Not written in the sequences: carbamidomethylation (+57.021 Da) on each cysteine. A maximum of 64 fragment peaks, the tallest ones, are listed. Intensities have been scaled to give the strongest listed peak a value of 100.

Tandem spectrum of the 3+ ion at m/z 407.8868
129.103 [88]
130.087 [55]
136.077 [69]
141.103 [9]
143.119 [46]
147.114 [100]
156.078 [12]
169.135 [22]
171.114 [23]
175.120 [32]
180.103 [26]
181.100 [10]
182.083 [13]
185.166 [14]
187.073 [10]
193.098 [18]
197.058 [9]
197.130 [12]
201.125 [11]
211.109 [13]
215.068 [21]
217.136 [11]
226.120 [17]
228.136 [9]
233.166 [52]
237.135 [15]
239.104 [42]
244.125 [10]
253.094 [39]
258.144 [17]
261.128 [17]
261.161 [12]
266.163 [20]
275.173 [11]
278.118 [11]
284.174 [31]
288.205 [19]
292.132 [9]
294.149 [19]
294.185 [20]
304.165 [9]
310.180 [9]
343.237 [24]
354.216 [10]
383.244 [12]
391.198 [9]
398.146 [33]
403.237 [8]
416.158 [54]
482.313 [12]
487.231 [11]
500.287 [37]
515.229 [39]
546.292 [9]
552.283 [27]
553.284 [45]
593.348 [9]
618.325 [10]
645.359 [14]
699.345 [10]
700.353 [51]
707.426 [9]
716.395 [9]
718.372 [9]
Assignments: {"y1+ +K": 147.114, "y2+ +H": 284.174, "y3+ +V": 383.244, "y4+ +V": 482.313, "y6+ +PQ": 707.426, "y6++": 354.216, "b2+ +HD": 253.094, "b3+ +Y": 416.158, "b4+ +V": 515.229, "y1-H2O+": 129.103, "y1-NH3+": 130.087, "y2-H2O+": 266.163, "y5-NH3+": 593.348, "b3-H2O+": 398.146, "a4+": 487.231, "immonium Y": 136.077}
Best match: HDYVPQVVHK
How sure: 99%
Next best: none
Mods: none
Molecular formula: C56H84N16O15
Calculated mass: 1220.6302 Da
Precursor error: +6.8 ppm
Bonds covered: 7 of 9
Measured neutral mass: 1220.639 Da

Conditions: The sample was taken from Bombyx mori. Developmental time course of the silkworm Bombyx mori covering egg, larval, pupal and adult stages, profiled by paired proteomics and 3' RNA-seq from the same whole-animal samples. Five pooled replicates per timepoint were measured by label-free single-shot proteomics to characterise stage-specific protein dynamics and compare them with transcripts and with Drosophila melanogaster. Sample conditions: material: whole animal; time: egg, freshly laid (white); stage: egg. Proteins were digested with trypsin. Fragment spectra were generated by HCD and measured on Orbitrap Exploris 480.